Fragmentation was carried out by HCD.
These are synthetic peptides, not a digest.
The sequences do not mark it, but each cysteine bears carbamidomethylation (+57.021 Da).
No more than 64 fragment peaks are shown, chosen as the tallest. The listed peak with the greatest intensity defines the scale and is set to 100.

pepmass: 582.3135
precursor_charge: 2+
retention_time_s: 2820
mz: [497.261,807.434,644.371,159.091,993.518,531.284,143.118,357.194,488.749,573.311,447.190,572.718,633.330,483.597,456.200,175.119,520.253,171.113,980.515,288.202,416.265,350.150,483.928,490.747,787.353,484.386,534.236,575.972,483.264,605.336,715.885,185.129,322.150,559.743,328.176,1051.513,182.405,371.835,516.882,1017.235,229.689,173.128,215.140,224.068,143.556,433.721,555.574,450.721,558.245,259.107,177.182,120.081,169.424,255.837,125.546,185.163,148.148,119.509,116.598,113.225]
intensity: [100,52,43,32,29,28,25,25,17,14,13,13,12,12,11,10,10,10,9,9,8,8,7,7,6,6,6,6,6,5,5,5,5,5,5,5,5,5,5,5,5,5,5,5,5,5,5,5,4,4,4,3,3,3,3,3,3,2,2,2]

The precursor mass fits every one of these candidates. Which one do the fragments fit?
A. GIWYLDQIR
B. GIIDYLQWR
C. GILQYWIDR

The peptide is GIWYLDQIR (A). Number of matched b and y ions: 12 for A, 4 for B and 4 for C.

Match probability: 99%
Annotation: a2 at 143.118, immonium W at 159.091, b2 at 171.113, y1 at 175.119, y2 at 288.202, int. WY at 350.150, b3 at 357.194, y3 at 416.265, y7-NH3++ at 488.749, y7++ at 497.261, b4 at 520.253, y4 at 531.284, precursor-H2O++ at 573.311, b5 at 633.330, y5 at 644.371, y6 at 807.434, y7 at 993.518